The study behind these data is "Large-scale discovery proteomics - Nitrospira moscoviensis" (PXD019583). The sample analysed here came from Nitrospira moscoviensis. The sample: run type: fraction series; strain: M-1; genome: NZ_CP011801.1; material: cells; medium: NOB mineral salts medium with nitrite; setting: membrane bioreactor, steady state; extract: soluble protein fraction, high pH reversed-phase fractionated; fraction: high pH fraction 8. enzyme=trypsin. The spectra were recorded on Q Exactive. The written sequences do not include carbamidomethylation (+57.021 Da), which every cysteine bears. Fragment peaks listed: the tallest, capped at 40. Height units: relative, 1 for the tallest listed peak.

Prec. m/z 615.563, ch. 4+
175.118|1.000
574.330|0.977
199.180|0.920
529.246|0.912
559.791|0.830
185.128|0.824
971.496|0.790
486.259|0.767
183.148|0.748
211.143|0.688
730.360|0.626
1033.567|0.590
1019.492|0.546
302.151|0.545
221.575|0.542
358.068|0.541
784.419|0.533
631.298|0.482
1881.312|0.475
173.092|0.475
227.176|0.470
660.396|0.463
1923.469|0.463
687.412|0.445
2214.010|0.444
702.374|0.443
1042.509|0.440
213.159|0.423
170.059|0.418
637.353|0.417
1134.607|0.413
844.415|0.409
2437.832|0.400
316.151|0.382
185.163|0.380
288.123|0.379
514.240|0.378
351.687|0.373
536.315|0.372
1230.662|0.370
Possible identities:
1. LHHDQVLAGFAGATADAFTLFEK [highly likely]
Modified residues: none
Formula: C113H167N29O33
Monoisotopic mass: 2458.2281 Da
Matched intensity: 24%
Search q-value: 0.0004
Protein match: ATP-dependent protease subunit HslV (hslV, A0A0K2G6S8)
Position in protein: 42-64
Observed mass: 2458.223 Da
Stretches of unproven order: L1-Q5, L7-G9, A11-A17, L20-K23
Peak identities: y4 at 536.315; y5 at 637.353; y6 at 784.419; b5 at 631.298; b5(2+) at 316.151; b6 at 730.360; b9 at 971.496; b9(2+) at 486.259; b10(2+) at 559.791